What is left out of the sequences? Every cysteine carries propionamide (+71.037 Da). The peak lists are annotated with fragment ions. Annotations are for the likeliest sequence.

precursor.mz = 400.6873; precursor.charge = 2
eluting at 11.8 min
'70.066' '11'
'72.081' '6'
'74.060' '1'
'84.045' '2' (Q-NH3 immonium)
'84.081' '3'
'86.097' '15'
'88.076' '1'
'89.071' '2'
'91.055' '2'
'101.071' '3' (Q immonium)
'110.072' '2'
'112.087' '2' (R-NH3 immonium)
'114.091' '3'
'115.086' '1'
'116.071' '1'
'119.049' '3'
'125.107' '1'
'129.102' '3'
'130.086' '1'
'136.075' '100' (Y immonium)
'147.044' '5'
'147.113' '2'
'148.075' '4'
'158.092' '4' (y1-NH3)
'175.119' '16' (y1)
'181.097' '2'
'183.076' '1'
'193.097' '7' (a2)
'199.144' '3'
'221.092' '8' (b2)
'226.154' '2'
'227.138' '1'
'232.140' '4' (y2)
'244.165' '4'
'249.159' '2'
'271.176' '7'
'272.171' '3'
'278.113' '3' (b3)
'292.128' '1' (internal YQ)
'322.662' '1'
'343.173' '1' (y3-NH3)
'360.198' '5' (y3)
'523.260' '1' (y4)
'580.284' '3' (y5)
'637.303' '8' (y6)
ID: YGGYQGR
Assignment confidence: near certain
Calculated monoisotopic mass: 799.3613 Da
Error: -1.6 ppm
Bond coverage: 6 of 6
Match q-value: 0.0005
Protein: Hyaluronan and proteoglycan link protein 1 (HAPLN1, P10915)
Protein's organism: Homo sapiens
Specificity: one end was not made by the enzyme
Stretches of unproven order: none

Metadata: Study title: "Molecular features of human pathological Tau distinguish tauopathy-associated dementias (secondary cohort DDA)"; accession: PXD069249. Sample source (organism): Homo sapiens. Sample conditions: material: brain tissue, Brodmann area 39; extract: sarkosyl-insoluble fraction; clinical group: progressive supranuclear palsy. Protease used: trypsin. Instrument: Q Exactive HF, HCD.